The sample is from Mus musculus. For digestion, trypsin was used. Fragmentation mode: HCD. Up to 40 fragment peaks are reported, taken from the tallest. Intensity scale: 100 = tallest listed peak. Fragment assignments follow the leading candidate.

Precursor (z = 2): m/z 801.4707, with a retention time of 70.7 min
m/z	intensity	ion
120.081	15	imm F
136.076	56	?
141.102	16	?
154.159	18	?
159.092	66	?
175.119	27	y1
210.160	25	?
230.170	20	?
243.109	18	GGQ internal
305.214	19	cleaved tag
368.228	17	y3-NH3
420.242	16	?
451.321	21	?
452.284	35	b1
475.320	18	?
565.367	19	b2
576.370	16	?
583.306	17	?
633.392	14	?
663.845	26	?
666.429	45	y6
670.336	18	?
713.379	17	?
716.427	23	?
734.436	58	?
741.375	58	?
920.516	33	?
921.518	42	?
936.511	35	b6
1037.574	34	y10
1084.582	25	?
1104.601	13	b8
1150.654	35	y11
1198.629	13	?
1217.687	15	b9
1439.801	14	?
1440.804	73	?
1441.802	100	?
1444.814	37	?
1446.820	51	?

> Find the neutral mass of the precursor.
In daltons, 1600.927, from (m/z − 1.00728) × 2.

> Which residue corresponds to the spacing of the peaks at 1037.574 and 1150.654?
Gap of 113.080 observed, consistent with residue mass 113.084 for leucine or isoleucine (L/I).

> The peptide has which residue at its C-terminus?
R, that is, arginine.

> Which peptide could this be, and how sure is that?
[TMTpro]-FIGGQEPALPLR (0.99)

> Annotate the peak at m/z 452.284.
Peak at m/z 452.284, assigned b1: the first residue (F), charge 1+.